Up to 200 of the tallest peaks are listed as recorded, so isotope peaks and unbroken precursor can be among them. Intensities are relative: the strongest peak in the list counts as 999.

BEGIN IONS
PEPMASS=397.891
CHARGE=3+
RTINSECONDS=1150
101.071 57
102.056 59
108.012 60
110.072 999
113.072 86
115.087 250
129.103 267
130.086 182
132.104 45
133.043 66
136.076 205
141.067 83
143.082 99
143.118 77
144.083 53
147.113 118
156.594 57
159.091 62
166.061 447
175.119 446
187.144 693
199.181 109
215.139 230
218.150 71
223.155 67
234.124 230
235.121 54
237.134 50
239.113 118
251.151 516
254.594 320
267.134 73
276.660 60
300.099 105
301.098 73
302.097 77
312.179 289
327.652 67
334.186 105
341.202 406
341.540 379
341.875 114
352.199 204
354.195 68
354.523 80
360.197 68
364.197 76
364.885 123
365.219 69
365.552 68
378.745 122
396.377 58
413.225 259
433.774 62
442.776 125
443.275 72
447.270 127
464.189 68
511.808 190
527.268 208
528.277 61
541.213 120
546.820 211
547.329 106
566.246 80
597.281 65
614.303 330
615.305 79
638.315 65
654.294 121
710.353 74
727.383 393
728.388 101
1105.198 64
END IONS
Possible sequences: {"IHTILSNTHR": "high, 99%"}
Calculated mass: 1190.6520 Da | Intensity explained: 38% | Cleavages seen: 9 of 9 | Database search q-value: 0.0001 | Residues whose order the peaks leave open: none
Assignments:
175.119 y1
312.179 y2
156.594 y2(2+)
413.225 y3
527.268 y4
614.303 y5
727.383 y6
364.197 y6(2+)
360.197 y9(3+)
251.151 b2
352.199 b3
597.281 y5-NH3
710.353 y6-NH3
334.186 b3-H2O
447.270 b4-H2O
223.155 a2
110.072 imm. H
615.305 y5 M+1
728.388 y6 M+1

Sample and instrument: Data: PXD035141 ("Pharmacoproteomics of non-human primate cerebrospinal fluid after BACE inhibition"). Sampled organism(s): Macaca mulatta. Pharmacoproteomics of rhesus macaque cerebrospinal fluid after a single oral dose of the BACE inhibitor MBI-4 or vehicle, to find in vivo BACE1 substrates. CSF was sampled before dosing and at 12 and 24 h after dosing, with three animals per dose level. Sample details: material: cerebrospinal fluid. Protein digestion was performed with trypsin. Acquired on Q Exactive with HCD.